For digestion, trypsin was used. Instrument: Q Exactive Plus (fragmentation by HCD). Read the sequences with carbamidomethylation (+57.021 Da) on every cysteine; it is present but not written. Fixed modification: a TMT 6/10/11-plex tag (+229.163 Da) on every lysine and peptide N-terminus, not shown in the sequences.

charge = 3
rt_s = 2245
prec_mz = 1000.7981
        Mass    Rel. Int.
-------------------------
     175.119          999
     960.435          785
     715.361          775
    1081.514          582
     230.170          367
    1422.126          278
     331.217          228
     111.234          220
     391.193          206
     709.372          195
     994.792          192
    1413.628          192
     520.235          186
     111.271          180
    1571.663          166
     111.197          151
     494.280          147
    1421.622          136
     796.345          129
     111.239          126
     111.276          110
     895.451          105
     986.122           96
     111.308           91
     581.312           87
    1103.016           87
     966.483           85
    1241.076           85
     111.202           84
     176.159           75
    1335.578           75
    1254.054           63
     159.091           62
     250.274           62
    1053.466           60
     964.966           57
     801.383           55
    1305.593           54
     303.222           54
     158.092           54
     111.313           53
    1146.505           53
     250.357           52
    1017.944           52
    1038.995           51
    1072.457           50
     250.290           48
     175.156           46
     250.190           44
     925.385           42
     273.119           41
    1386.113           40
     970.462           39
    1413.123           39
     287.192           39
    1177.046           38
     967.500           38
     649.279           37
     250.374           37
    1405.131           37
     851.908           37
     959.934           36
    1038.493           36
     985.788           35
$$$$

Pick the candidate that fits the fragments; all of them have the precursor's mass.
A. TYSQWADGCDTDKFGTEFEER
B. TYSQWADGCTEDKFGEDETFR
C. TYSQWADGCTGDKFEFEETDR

Choose C, TYSQWADGCTGDKFEFEETDR.

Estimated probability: 99%
Annotated peaks:
175.119 y1
960.435 y14^2
715.361 y9^2
1081.514 b7
230.170 whole tag
331.217 b1
391.193 y3
709.372 b4
994.792 parent-18^3
1413.628 b20^2
520.235 y4
1571.663 b12
494.280 b2
796.345 y6
895.451 b5
581.312 b3
1103.016 b15^2
966.483 b6
1241.076 b17^2
1335.578 y20^2
1254.054 y19^2
159.091 Imm-W
1053.466 y16^2
964.966 b13^2
801.383 y11^2
1305.593 b18^2
303.222 a1
158.092 y1-17
1146.505 y17^2
1017.944 y15^2
1038.995 b14^2 isotope
1072.457 y8
925.385 y7
273.119 y2-17
649.279 y5
1405.131 b20-17^2
851.908 y12^2
1038.493 b14^2